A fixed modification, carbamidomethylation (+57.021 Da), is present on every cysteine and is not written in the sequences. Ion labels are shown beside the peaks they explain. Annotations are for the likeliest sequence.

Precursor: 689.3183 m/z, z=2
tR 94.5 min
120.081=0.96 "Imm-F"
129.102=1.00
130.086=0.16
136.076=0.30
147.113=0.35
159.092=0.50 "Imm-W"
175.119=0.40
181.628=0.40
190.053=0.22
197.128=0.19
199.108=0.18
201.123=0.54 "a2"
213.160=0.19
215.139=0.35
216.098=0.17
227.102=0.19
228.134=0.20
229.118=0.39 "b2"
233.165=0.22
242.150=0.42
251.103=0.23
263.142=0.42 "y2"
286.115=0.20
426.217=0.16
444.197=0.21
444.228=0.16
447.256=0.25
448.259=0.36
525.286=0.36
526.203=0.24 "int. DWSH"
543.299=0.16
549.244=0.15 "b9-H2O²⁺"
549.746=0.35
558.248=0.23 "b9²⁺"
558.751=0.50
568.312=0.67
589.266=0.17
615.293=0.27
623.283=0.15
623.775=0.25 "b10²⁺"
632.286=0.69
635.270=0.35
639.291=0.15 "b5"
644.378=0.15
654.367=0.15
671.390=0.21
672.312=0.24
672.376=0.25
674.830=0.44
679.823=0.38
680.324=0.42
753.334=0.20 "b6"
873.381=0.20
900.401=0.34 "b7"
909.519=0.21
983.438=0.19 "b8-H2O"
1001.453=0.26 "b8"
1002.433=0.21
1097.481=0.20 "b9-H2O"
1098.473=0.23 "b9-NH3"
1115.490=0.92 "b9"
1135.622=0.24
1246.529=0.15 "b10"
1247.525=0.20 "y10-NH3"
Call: LDWSHNFTNML
ID confidence: 99%
Chemical formula: C62H88N16O18S
Error: +2.7 ppm
Bond coverage: 7 of 10
Measured neutral mass: 1376.622 Da
Cleavage: one end was not made by the enzyme
Order taken from the database: L1-D2, W3-H5

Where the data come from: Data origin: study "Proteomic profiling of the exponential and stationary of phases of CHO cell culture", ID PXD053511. The analysed material came from Cricetulus griseus. Experimental condition: strain: CHO-K1GS (non-antibody producing); material: cell pellet; medium: CD FortiCHO with 4 mM L-glutamine; treatment: cycloheximide before harvest; dose: 100 µg/ml for 5 min; time: 96 h (exponential phase). Proteins were subjected to digestion with trypsin. Spectra were recorded on Orbitrap Eclipse using HCD fragmentation.